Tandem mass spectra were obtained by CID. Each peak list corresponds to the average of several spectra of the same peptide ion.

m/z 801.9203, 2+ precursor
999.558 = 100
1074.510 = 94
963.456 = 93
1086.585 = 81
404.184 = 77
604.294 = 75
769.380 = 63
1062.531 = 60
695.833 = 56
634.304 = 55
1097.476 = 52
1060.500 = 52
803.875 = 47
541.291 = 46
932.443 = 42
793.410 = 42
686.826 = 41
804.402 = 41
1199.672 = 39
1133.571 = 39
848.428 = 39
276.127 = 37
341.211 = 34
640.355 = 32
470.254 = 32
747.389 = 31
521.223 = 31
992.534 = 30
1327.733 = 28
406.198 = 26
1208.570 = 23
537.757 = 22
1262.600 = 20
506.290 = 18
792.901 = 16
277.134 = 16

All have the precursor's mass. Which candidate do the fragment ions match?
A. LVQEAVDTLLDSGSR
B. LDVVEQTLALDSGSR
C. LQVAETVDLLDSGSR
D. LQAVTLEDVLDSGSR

A, peptide LVQEAVDTLLDSGSR. Compare the matched b and y ions: 14 for A, 3 for B, 8 for C and 4 for D.

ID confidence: 99%
Labelled peaks: 341.21 is b3; 406.20 is y4; 470.25 is b4; 521.22 is y5; 541.29 is b5; 634.30 is y6; 640.36 is b6; 686.83 is y13-18(2+); 695.83 is y13(2+); 747.39 is y7; 792.90 is p-18(2+); 848.43 is y8; 963.46 is y9; 1062.53 is y10; 1133.57 is y11; 1262.60 is y12